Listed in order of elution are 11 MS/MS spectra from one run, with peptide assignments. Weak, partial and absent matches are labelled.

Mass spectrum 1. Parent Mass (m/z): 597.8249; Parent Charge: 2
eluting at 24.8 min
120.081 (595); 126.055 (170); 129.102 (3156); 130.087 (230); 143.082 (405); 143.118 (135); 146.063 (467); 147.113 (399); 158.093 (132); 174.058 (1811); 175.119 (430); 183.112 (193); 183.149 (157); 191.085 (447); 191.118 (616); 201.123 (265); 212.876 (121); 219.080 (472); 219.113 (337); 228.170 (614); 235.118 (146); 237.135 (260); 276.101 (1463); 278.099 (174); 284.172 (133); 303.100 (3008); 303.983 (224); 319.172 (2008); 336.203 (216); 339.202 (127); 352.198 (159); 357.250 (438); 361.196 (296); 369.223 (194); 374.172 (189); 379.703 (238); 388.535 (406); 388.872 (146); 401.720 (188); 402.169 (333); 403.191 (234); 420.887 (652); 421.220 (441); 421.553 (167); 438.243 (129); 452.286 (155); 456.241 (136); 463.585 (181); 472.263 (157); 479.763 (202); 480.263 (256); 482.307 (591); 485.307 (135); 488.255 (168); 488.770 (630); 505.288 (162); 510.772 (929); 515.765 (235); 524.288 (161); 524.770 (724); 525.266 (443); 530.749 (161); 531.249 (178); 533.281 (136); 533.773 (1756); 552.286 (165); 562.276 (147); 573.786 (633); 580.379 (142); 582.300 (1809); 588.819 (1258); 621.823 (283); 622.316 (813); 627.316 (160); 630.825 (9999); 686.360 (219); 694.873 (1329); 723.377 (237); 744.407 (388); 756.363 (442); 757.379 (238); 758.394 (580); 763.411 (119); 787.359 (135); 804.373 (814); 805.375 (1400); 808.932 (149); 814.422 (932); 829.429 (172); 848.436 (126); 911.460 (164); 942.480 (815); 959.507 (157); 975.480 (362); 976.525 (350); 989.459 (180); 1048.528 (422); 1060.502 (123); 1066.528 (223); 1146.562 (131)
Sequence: FAPRPSTGPHK (probable, 85%)
Chemical formula: C54H83N17O14
Bond coverage: 7 of 10
Peptide ends: one end was not made by the enzyme
Peak assignments:
mz,ion
120.081,imm F
129.102,y1-H2O+
130.087,y1-NH3+
147.113,y1+
191.118,a2+
219.113,b2+
284.172,y2+
421.220,y4-NH3+
438.243,y4+
456.241,b9++
472.263,b4+
479.763,y9-H2O++
488.770,y9++
515.765,b10-H2O++
524.288,y10++
524.770,b10++
588.819,p-H2O++
723.377,y7+
814.422,b8+
959.507,y9-NH3+
976.525,y9+
1048.528,b10+

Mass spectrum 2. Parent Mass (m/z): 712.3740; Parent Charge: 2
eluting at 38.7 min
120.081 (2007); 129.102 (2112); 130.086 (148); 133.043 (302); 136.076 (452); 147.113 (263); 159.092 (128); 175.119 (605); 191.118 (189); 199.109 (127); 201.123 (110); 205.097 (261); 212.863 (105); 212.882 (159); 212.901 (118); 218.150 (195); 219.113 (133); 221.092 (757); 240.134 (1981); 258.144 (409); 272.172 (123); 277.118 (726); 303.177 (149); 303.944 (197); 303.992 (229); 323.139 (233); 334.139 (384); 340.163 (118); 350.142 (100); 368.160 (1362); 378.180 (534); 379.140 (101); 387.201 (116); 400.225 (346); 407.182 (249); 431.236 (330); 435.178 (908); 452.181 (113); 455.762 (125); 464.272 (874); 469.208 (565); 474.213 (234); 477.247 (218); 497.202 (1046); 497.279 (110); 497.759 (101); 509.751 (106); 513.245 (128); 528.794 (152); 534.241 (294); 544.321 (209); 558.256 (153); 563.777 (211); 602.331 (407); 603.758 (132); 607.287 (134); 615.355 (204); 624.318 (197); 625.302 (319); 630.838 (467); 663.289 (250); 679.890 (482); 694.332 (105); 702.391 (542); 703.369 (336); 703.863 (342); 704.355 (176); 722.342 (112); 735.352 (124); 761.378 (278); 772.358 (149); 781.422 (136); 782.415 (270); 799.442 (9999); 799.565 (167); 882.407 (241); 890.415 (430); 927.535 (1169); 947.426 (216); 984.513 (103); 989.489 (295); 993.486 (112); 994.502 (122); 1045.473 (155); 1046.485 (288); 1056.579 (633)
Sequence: YGFEKPSAIQQR (secure, 99%)
Chemical formula: C64H98N18O19
Bond coverage: 11 of 11
Peptide ends: one end was not made by the enzyme
Peak assignments:
mz,ion
120.081,imm F
136.076,imm Y
175.119,y1+
205.097,int GF
221.092,b2+
240.134,int EK-H2O
258.144,int EK
277.118,int FE
303.177,y2+
334.139,int GFE
340.163,a3+
368.160,b3+
400.225,y7++
431.236,y3+
455.762,y8-NH3++
464.272,y8++
469.208,a4+
497.202,b4+
528.794,y9++
544.321,y4+
602.331,y10++
607.287,b5-H2O+
615.355,y5+
625.302,b5+
630.838,y11++
702.391,y6+
703.369,p-H2O++
703.863,p-NH3++
782.415,y7-NH3+
799.442,y7+
927.535,y8+
1056.579,y9+

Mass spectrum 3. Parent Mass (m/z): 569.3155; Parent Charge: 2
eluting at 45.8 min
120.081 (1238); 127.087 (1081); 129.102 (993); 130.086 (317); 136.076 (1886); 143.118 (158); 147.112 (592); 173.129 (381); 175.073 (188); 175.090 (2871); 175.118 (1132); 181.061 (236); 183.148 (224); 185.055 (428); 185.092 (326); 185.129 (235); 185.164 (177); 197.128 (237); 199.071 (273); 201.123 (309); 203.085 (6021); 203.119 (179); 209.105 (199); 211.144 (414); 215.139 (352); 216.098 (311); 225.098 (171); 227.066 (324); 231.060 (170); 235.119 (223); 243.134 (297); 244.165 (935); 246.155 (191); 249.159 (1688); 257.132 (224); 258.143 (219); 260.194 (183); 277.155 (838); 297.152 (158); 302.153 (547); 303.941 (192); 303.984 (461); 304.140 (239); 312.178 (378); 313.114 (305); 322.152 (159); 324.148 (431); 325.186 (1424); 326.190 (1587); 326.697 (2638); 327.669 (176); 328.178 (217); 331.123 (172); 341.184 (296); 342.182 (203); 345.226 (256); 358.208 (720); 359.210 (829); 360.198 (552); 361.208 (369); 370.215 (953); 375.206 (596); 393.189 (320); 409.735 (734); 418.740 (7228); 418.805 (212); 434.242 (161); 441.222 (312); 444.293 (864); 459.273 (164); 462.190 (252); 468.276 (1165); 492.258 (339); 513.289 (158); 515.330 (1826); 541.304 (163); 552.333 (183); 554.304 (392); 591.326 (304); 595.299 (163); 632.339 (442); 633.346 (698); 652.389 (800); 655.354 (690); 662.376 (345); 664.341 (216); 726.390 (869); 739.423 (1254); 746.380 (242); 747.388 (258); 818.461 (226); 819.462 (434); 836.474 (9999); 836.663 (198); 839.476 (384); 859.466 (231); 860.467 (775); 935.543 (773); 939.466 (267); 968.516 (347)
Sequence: AMVPSHAVVAR (secure, 99%)
Chemical formula: C49H84N16O13S
Bond coverage: 9 of 10
Species: Bos taurus
Peptide ends: one end was not made by the enzyme
Peak assignments:
mz,ion
175.090,a2+
175.118,y1+
185.092,int PS
197.128,int VP
203.085,b2+
209.105,int HA
225.098,int SH
246.155,y2+
302.153,b3+
304.140,int PSH-H2O
322.152,int PSH
326.697,y6++
345.226,y3+
361.208,y7-H2O++
370.215,y7++
393.189,int PSHA
409.735,y8-H2O++
418.740,y8++
444.293,y4+
459.273,y9-H2O++
468.276,y9++
492.258,int PSHAV
515.330,y5+
591.326,int PSHAVV
652.389,y6+
739.423,y7+
818.461,y8-H2O+
836.474,y8+
935.543,y9+

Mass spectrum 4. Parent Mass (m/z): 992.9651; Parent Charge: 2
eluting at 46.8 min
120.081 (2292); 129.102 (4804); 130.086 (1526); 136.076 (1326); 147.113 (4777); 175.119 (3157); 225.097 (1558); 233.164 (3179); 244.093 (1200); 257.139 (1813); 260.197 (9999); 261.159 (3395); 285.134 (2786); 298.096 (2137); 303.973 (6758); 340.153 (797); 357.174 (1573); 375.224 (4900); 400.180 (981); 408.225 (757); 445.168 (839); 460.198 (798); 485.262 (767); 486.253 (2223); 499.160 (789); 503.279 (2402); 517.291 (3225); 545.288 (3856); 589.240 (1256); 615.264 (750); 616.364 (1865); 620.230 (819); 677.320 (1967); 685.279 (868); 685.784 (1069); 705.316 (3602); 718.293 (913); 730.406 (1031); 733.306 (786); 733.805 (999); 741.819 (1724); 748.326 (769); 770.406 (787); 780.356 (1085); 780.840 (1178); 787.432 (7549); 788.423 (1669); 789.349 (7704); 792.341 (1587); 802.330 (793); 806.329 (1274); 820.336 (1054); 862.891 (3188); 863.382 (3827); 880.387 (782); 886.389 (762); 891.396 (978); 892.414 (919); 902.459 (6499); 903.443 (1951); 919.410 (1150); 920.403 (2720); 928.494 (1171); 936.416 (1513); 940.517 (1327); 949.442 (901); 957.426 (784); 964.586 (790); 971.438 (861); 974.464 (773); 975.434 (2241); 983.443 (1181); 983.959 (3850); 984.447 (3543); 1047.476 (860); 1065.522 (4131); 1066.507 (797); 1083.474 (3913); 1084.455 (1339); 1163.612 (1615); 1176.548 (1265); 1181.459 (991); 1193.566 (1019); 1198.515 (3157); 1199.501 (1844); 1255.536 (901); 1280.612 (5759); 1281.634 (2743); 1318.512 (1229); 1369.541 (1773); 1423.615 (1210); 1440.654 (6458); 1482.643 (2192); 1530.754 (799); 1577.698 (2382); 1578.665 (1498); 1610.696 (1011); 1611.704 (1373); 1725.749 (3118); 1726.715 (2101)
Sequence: LFFHC(cam)SQYN(deam)GNLQDLK (secure, 99%)
Chemical formula: C89H129N23O27S
Bond coverage: 15 of 15
Species: Homo sapiens
Peak assignments:
mz,ion
120.081,imm F
129.102,y1-H2O+
130.086,y1-NH3+
136.076,imm Y
147.113,y1+
233.164,a2+
244.093,int QD
257.139,int FH-CO
260.197,y2+
261.159,b2+
285.134,int FH
298.096,int HC(cam)
357.174,int LQD
375.224,y3+
400.180,int N(deam)GNL
408.225,b3+
485.262,y4-H2O+
486.253,y4-NH3+
503.279,y4+
517.291,a4+
545.288,b4+
616.364,y5+
677.320,a5+
685.279,b11++
685.784,b11++ iso1
705.316,b5+
730.406,y6+
733.306,b12-NH3++
733.805,b12-NH3++ iso1
741.819,b12++
770.406,y7-NH3+
780.356,y13-H2O++
780.840,y13-NH3++
787.432,y7+
789.349,y13++
792.341,b6+
862.891,y14++
863.382,b14++
892.414,a7+
902.459,y8+
920.403,b7+
936.416,y15++
983.959,p-H2O++
984.447,p-NH3++
1065.522,y9+
1083.474,b8+
1176.548,y10-NH3+
1181.459,b9-NH3+
1193.566,y10+
1198.515,b9+
1255.536,b10+
1280.612,y11+
1369.541,b11+
1423.615,y12-NH3+
1440.654,y12+
1482.643,b12+
1577.698,y13+
1610.696,b13+
1611.704,b13+ iso1
1725.749,b14+

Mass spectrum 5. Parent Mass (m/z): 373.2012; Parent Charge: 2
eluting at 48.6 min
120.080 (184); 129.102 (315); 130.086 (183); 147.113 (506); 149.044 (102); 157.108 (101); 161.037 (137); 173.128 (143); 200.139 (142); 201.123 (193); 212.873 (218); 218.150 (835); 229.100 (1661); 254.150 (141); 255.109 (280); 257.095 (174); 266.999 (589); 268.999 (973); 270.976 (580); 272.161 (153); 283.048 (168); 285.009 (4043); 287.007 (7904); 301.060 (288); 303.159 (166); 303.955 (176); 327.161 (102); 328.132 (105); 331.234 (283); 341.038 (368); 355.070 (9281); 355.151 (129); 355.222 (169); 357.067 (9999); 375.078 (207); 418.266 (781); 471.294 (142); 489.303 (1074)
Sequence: C(pyrocam)LASIAK (uncertain, 40%)
Peak assignments:
mz,ion
129.102,y1-H2O+
130.086,y1-NH3+
147.113,y1+
200.139,y2-H2O+
201.123,y2-NH3+
218.150,y2+
229.100,a2+
257.095,b2+
328.132,b3+
331.234,y3+
418.266,y4+
471.294,y5-H2O+
489.303,y5+

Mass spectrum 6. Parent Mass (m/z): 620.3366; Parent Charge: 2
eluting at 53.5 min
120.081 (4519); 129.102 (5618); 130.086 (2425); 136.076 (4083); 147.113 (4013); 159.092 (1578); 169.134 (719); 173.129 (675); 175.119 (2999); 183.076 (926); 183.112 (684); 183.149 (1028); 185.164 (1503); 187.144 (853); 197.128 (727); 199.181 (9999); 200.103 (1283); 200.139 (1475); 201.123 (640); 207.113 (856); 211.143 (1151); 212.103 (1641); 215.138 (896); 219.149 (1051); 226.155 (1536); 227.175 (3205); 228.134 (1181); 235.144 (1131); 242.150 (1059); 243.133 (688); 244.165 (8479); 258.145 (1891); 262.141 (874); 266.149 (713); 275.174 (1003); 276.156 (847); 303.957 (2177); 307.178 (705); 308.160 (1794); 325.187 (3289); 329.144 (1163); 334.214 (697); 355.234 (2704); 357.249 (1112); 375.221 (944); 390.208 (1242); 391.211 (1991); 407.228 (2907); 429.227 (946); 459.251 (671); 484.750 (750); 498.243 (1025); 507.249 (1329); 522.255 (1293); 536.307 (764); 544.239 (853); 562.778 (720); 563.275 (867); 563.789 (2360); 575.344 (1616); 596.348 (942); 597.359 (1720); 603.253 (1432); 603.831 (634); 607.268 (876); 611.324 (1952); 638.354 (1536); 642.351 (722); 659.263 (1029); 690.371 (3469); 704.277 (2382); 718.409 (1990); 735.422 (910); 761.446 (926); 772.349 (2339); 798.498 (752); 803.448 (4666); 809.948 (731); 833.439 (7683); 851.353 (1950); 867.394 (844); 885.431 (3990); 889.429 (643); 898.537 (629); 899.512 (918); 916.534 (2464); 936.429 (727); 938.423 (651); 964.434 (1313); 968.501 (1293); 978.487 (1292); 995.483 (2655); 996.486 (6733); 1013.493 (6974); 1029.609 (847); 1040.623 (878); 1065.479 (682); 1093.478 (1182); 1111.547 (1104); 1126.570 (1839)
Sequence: IIQLLDDYPK, carrying a sodium ion in place of a proton (+21.982 Da) at an undetermined site (probable, 90%)
Peak assignments:
mz,ion
129.102,y1-H2O+
130.086,y1-NH3+
136.076,imm Y
147.113,y1+
199.181,a2+
226.155,y2-H2O+
227.175,b2+
242.150,int IQ
244.165,y2+
355.234,b3+
407.228,y3+
498.243,y8-H2O++
507.249,y8++
522.255,y4+
563.789,y9++
611.324,p-H2O++
659.263,y5+
718.409,b6+
772.349,y6+
833.439,b7+
885.431,y7+
978.487,b8-H2O+
995.483,y8-H2O+
1013.493,y8+
1126.570,y9+

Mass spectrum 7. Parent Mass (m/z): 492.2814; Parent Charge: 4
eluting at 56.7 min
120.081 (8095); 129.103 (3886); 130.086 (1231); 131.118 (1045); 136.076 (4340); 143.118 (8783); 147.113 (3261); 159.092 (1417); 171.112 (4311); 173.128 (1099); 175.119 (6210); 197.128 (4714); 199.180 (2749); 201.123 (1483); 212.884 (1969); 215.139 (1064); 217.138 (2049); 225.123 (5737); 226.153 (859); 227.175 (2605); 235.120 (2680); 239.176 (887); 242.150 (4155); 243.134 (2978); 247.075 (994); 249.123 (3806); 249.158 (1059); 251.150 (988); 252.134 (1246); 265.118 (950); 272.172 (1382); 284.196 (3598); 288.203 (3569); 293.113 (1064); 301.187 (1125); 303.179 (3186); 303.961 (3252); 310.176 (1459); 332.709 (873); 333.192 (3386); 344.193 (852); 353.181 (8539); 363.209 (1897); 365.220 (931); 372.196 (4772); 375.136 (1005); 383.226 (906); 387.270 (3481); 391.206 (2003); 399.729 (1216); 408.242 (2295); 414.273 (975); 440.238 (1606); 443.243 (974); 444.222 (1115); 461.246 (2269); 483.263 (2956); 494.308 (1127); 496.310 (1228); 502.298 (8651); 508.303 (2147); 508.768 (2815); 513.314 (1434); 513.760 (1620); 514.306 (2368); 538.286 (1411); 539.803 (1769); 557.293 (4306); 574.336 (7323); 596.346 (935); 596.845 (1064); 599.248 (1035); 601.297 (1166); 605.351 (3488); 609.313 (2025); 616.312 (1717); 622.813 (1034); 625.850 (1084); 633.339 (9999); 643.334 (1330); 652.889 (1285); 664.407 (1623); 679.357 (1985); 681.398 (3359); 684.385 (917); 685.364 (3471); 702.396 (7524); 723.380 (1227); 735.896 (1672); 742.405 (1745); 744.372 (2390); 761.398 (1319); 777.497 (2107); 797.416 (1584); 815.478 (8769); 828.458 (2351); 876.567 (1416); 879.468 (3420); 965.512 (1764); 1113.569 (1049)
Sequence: LSS(-h2o)LIILMPHHVEPLER (probable, 85%)
Chemical formula: C90H148N24O23S
Bond coverage: 12 of 16
Species: Homo sapiens
Peak assignments:
mz,ion
173.128,a2+
175.119,y1+
201.123,b2+
242.150,a3+
252.134,b3-H2O+
365.220,b4-H2O+
383.226,b4+
440.238,y7++
496.310,b5+
508.768,y8++
514.306,y4+
557.293,y9++
622.813,y10++
643.334,y5+
679.357,y11++
735.896,y12++
742.405,y6+
879.468,y7+
1113.569,y9+

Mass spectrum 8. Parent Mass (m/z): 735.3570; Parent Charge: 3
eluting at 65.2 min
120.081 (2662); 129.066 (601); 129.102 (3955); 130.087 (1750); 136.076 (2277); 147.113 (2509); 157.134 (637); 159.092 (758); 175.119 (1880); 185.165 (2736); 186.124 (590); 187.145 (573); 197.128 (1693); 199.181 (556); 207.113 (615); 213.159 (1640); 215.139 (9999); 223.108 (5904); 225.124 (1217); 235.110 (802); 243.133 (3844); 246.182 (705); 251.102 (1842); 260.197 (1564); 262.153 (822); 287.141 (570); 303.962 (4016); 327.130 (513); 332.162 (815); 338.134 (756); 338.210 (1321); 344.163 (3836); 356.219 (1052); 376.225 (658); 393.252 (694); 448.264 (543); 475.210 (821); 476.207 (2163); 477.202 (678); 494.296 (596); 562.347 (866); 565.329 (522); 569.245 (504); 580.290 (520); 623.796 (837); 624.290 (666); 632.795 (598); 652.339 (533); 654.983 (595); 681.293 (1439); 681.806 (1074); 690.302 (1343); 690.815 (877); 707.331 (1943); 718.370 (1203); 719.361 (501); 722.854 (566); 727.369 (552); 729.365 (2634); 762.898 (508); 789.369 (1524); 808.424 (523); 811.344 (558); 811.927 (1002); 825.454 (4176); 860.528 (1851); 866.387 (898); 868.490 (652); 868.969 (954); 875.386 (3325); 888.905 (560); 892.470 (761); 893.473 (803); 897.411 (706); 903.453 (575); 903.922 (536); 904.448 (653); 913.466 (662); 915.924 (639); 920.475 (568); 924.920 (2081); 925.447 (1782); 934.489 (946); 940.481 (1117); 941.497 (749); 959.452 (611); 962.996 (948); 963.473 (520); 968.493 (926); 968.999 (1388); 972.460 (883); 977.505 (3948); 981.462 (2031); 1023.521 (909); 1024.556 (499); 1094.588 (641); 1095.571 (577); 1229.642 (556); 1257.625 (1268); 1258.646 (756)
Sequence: EILVGDVGQTVDDPYATFVK, carrying a potassium ion in place of a proton (+37.956 Da) at an undetermined site (probable, 90%)
Species: Homo sapiens
Peak assignments:
mz,ion
120.081,imm F
129.102,y1-H2O+
130.087,y1-NH3+
136.076,imm Y
147.113,y1+
197.128,y3++
215.139,a2+
225.124,b2-H2O+
243.133,b2+
246.182,y2+
332.162,int PYA
338.210,b3-H2O+
356.219,b3+
376.225,y3-NH3+
393.252,y3+
494.296,y4+
565.329,y5+
729.365,p-H2O+++
789.369,y14++
808.424,y7-NH3+
825.454,y7+
866.387,y16-H2O++
875.386,y16++
893.473,b9-H2O+
915.924,y17-H2O++
924.920,y17++
940.481,y8+
972.460,y18-H2O++
981.462,y18++
1094.588,b11-NH3+

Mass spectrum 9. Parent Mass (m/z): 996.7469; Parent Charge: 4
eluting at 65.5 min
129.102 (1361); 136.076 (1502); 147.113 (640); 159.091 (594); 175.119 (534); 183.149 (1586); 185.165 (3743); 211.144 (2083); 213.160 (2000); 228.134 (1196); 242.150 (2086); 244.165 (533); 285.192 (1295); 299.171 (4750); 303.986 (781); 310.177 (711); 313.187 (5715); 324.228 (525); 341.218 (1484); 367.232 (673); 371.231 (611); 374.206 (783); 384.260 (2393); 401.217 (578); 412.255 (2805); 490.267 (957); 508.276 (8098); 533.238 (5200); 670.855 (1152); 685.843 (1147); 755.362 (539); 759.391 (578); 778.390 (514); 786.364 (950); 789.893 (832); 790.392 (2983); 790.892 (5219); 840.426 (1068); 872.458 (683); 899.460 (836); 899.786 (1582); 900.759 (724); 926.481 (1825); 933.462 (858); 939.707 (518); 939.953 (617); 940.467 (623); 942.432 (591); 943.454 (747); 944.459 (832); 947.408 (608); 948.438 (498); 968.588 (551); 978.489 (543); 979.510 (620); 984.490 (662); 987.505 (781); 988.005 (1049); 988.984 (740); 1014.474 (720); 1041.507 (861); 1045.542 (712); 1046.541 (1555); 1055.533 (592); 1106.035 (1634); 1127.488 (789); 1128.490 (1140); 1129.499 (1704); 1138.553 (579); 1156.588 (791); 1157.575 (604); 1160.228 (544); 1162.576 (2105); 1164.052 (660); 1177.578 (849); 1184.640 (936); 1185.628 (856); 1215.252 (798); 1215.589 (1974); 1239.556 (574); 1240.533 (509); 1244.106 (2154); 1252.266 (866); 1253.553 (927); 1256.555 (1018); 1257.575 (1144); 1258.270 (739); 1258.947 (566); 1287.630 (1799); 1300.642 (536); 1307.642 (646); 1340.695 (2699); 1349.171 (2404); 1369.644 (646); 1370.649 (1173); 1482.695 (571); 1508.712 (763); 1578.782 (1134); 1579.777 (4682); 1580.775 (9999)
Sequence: VLQN(deam)GGDKLETMPLYLEDDIRPDIKDDIYDPTYK (favoured, 70%)
Peak assignments:
mz,ion
129.102,y1-H2O+
136.076,imm Y
147.113,y1+
185.165,a2+
213.160,b2+
310.177,y2+
341.218,b3+
371.231,int KLE
374.206,int PLY
490.267,y4-H2O+
508.276,y4+
685.843,y11++
786.364,y6+
899.460,y7+
899.786,y22+++
926.481,b9+
943.454,y23+++
1014.474,y8+
1041.507,y17++
1055.533,b10+
1106.035,y18++
1129.499,y9+
1138.553,b11-H2O+
1156.588,b11+
1162.576,y19++
1215.252,y31+++
1215.589,y31+++ iso1
1244.106,y20++
1257.575,y10+
1287.630,b12+
1300.642,y21++
1307.642,b23++
1349.171,y22++

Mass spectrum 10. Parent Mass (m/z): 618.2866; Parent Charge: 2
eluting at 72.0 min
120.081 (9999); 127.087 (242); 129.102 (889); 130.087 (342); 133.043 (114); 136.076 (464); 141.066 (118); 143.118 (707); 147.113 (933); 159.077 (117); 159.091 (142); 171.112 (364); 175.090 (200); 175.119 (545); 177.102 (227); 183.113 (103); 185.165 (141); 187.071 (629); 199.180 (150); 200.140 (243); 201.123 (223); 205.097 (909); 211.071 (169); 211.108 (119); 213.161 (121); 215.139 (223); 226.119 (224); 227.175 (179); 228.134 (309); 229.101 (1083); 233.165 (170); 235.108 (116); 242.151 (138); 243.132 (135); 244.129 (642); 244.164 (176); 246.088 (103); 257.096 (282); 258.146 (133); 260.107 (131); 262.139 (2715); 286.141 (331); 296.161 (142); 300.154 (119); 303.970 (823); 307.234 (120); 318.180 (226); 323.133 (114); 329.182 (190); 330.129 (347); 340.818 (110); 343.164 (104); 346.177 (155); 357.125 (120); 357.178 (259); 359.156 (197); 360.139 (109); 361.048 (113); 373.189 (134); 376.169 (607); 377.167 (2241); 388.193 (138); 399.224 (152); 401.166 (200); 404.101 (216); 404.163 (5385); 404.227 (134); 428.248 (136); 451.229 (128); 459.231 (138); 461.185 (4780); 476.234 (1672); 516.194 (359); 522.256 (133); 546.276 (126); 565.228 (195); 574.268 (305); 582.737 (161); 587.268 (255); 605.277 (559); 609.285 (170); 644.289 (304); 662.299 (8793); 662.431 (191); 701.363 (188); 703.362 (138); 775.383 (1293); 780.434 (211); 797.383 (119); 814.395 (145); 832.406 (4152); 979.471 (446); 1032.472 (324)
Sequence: C(pyrocam)LFGLGEVDDK (favoured, 75%)
Peak assignments:
mz,ion
120.081,imm F
129.102,y1-H2O+
130.087,y1-NH3+
143.118,int GL-CO
147.113,y1+
159.077,int GE-CO
171.112,int GL
177.102,int FG-CO
187.071,int GE
205.097,int FG
228.134,int GLG
229.101,a2+
244.129,y2-H2O+
257.096,b2+
262.139,y2+
286.141,int GEV
300.154,int LGE
318.180,int LFG
330.129,int VDD
357.178,int GLGE
359.156,y3-H2O+
360.139,y3-NH3+
376.169,a3+
377.167,y3+
388.193,y7++
399.224,int LGEV
401.166,int GEVD
404.163,b3+
461.185,b4+
476.234,y4+
546.276,a5+
574.268,b5+
587.268,y5-H2O+
605.277,y5+
644.289,y6-H2O+
662.299,y6+
775.383,y7+
814.395,y8-H2O+
832.406,y8+
979.471,y9+

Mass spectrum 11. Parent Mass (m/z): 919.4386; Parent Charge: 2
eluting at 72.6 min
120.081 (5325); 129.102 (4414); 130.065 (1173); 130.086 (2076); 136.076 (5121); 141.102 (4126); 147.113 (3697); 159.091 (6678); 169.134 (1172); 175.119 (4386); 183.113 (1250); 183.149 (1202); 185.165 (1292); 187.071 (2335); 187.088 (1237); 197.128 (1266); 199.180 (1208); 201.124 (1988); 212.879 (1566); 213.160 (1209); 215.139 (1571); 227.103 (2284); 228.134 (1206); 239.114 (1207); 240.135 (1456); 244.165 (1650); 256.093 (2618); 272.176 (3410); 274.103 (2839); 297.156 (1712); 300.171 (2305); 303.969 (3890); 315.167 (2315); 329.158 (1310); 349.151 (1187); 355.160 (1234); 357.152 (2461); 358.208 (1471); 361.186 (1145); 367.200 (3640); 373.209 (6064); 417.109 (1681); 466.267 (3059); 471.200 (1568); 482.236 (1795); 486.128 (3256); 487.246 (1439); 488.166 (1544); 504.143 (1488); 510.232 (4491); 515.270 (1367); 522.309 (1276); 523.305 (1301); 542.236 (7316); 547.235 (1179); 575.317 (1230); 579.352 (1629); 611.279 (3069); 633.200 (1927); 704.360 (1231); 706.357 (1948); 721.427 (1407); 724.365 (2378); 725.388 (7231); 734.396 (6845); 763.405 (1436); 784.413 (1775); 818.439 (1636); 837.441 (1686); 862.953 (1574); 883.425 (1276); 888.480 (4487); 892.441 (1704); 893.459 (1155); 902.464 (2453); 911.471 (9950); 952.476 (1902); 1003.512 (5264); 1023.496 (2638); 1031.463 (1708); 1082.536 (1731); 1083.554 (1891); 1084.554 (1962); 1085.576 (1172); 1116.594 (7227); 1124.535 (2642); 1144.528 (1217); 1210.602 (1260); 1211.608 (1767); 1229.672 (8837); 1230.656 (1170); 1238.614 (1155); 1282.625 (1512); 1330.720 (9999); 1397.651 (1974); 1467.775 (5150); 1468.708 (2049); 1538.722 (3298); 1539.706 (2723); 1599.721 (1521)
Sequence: IWGEDTLMEYLENPK (probable, 90%)
Chemical formula: C83H124N18O27S
Bond coverage: 7 of 14
Species: Homo sapiens
Peptide ends: one end was not made by the enzyme
Peak assignments:
mz,ion
129.102,y1-H2O+
130.086,y1-NH3+
136.076,imm Y
147.113,y1+
159.091,imm W
244.165,y2+
272.176,a2+
300.171,b2+
358.208,y3+
487.246,y4+
763.405,y6+
892.441,y7+
1538.722,y13+

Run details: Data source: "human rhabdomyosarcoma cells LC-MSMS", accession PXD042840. This one is from Homo sapiens. Sample details: run type: blank. The proteins underwent trypsin digestion. The instrument was Q Exactive HF, and the fragmentation method was HCD.